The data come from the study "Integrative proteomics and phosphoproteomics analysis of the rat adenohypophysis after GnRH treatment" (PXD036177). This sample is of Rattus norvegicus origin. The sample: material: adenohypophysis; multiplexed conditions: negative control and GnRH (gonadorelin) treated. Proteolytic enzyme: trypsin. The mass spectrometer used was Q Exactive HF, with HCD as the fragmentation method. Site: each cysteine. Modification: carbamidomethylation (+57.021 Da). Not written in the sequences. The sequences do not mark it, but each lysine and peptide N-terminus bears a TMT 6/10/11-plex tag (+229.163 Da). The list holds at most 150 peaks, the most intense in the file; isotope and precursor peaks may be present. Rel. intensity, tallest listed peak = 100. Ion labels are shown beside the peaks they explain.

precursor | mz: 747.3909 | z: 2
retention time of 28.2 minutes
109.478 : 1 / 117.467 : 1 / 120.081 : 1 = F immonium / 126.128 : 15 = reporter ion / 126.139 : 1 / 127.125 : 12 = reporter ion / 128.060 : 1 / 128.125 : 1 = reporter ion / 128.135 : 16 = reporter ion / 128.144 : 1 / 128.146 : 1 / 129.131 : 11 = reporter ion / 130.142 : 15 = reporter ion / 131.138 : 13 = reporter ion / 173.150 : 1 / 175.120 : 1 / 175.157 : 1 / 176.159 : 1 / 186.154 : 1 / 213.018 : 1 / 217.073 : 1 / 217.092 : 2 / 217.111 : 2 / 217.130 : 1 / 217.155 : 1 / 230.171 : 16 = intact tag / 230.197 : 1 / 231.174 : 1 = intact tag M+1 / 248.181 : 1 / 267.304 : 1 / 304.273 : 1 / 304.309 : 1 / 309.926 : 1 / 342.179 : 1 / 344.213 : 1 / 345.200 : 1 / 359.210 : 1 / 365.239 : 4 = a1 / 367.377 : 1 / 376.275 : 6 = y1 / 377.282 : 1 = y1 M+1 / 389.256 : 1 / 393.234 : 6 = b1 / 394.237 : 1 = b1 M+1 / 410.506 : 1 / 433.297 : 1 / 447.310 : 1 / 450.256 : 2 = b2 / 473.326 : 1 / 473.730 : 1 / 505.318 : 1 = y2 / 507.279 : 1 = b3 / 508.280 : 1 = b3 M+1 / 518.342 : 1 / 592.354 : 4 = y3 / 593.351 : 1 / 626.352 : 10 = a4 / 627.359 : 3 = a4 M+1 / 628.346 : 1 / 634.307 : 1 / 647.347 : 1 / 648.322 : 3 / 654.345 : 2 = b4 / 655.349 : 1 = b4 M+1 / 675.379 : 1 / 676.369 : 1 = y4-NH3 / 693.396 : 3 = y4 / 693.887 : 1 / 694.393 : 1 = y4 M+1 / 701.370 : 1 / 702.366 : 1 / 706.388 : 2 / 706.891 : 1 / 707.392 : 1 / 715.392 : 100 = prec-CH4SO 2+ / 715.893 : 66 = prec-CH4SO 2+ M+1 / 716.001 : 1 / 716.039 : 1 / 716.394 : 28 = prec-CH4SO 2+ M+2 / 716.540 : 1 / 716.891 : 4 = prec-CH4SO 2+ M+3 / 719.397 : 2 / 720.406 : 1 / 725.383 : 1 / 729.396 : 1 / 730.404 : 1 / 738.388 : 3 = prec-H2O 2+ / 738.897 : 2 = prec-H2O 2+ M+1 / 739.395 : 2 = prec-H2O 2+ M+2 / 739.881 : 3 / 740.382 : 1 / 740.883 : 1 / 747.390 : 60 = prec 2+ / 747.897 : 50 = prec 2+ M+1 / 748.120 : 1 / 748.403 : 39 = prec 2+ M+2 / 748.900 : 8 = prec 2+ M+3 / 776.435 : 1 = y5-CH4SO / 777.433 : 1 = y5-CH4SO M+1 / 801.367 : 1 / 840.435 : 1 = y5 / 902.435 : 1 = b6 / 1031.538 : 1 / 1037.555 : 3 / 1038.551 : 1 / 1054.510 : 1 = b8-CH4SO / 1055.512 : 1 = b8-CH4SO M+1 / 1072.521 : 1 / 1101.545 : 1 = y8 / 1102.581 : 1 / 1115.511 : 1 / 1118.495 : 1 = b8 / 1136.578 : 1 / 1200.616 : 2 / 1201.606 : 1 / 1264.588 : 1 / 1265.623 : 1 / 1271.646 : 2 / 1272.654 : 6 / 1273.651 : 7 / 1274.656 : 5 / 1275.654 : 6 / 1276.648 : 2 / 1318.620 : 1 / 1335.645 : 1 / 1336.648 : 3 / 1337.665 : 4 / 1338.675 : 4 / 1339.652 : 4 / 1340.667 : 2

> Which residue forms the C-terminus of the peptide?
That is lysine (K).

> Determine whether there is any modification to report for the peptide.
Yes, it is modified: oxidation on M5.

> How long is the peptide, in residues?
9 residues in total.

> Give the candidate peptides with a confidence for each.
YGGFM[+15.9949]TSEK
Conf.: 99%